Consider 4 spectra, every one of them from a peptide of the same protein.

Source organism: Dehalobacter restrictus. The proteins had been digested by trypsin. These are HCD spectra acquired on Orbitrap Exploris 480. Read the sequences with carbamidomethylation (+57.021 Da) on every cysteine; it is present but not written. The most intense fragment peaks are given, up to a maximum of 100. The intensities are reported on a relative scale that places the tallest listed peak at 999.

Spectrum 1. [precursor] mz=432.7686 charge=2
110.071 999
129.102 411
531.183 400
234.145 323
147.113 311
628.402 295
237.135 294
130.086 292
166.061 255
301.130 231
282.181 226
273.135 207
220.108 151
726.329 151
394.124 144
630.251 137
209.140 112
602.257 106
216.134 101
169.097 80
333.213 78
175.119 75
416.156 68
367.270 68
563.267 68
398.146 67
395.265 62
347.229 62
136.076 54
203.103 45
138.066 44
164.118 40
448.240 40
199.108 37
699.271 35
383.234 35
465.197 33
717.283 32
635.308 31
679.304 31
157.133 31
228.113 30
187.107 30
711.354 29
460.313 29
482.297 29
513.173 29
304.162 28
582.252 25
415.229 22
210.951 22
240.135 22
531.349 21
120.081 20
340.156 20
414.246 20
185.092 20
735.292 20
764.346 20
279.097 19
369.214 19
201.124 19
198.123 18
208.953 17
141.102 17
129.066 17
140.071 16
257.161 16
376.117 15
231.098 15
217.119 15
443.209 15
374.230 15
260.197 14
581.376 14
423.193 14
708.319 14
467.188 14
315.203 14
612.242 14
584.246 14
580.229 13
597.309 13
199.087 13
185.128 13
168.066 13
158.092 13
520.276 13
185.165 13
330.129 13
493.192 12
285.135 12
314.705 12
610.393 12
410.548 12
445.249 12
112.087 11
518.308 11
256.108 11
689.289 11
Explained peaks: 147.113: y1 +K, 234.145: y2 +S, 347.229: y3 +I, 460.313: y4 +L, 531.349: y5 +A, 628.402: y6 +P, 314.705: y6++, 383.234: y7++ +H, 237.135: b2 +VH, 518.308: b5 +PAL, 129.102: y1-H2O, 130.086: y1-NH3, 216.134: y2-H2O, 217.119: y2-NH3, 610.393: y6-H2O, 374.230: y7-H2O++, 209.140: a2, 141.102: int. PA-CO, 157.133: int. AL-CO, 169.097: int. PA, 185.128: int. AL, 201.124: int. IS, 282.181: int. PAL, 395.265: int. PALI, 482.297: int. PALIS, 110.071: immonium H
Proposed peptide: VHPALISK - secure, 99%

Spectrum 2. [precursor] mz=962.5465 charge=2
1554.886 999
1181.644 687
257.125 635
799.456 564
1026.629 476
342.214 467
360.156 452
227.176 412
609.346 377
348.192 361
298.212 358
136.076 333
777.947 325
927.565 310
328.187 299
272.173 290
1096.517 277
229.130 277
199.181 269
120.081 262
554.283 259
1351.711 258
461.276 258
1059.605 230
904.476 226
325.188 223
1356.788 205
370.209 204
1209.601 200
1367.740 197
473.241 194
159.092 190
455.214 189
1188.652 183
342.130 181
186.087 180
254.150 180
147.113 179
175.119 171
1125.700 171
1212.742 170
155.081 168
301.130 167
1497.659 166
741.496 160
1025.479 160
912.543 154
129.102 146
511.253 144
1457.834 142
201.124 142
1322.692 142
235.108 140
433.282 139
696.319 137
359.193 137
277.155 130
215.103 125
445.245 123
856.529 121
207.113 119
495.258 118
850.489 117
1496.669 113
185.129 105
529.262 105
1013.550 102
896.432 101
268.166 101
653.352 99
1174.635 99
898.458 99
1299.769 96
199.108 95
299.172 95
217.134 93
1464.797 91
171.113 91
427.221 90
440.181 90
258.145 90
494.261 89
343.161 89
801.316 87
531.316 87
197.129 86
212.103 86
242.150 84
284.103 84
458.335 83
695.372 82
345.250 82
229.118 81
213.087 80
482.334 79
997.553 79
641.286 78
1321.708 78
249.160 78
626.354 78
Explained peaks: 175.119: y1 +R, 741.496: y6, 856.529: y7 +D, 927.565: y8 +A, 1026.629: y9 +V, 1125.700: y10 +V, 1212.742: y11 +S, 1299.769: y12 +S, 1356.788: y13 +G, 1457.834: y14 +T, 1554.886: y15 +P, 777.947: y15++, 186.087: b3 +GAG, 257.125: b4 +A, 370.209: b5 +L, 898.458: b11, 229.130: a4, 342.214: a5, 242.150: int. GAL, 343.161: int. PTGS, 529.262: int. PTGSSV
Proposed peptide: GAGALPTGSSVVADIIQIVR - secure, 99%
Probable co-eluting peptide: ILAYLYEFLPEDIVVK/2 at m/z 963.04, with 147.113: y1, 227.176: b2, 298.212: b3, 345.250: y3, 458.335: y4, 461.276: b4, 799.456: y7, 912.543: y8, 1059.605: y9, 1188.652: y10, 1351.711: y11, 1464.797: y12

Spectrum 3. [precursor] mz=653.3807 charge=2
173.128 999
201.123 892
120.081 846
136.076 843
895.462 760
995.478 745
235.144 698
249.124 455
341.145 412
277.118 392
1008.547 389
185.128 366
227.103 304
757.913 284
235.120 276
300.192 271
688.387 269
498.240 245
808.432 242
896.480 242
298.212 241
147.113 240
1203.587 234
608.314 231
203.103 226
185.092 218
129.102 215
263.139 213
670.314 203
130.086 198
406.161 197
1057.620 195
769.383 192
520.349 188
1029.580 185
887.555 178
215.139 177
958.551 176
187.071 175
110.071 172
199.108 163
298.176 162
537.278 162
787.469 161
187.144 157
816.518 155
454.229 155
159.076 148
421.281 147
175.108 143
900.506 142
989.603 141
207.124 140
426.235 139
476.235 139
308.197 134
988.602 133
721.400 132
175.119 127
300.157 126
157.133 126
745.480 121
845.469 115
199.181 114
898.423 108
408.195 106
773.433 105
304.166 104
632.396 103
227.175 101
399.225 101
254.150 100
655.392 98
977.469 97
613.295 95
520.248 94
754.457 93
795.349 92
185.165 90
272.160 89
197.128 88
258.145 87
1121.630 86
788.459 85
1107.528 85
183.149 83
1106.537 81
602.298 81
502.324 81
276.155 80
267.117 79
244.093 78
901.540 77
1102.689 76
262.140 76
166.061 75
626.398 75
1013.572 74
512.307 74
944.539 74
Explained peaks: 175.119: y1 +R, 537.278: y4 +FNT, 608.314: y5 +A, 721.400: y6 +L, 808.432: y7 +S, 895.462: y8 +S, 1008.547: y9 +L, 1121.630: y10 +I, 185.128: b2 +LA, 298.212: b3 +I, 520.248: y4-NH3, 1013.572: b10-NH3, 157.133: a2, 120.081: immonium F
Proposed peptide: LAILSSLAFNTR - secure, 99%
Probable co-eluting peptide: FEELVADLIEK/2 at m/z 653.35, with 147.113: y1, 276.155: y2, 277.118: b2, 406.161: b3, 502.324: y4, 688.387: y6, 1029.580: y9

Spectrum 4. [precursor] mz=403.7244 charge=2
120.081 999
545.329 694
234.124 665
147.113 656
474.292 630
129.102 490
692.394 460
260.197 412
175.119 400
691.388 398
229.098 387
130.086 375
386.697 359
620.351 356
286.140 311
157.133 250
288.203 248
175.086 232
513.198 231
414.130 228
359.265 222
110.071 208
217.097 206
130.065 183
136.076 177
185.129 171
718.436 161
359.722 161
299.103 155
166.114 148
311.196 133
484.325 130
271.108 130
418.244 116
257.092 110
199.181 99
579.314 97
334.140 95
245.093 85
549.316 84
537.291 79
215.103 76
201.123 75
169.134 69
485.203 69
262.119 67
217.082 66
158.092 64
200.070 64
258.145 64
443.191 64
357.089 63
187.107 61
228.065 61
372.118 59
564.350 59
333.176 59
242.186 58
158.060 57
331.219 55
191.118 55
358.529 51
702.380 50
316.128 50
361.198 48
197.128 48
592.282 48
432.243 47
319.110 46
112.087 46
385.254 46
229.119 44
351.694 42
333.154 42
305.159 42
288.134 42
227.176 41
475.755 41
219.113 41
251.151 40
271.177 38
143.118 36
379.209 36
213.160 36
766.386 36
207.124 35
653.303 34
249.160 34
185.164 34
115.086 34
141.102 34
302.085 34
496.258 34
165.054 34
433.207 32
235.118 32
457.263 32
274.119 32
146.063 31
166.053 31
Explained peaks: 147.113: y1 +K, 260.197: y2 +L, 359.265: y3 +V, 474.292: y4 +D, 545.329: y5 +A, 692.394: y6 +F, 262.119: b2 +NF, 333.154: b3 +A, 129.102: y1-H2O, 130.086: y1-NH3, 242.186: y2-H2O, 457.263: y4-NH3, 245.093: b2-NH3, 316.128: b3-NH3, 234.124: a2, 305.159: a3, 286.140: int. ADV, 334.140: int. FAD, 433.207: int. FADV, 120.081: immonium F
Proposed peptide: NFADVLK - secure, 99%

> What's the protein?
Homoserine dehydrogenase (GQ588_09135, A0A857DK76).

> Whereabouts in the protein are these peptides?
NFADVLK (174-180), LAILSSLAFNTR (205-216), VHPALISK (262-269), GAGALPTGSSVVADIIQIVR (299-318).

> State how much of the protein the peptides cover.
Sequence coverage is 11% (47 of 431 residues).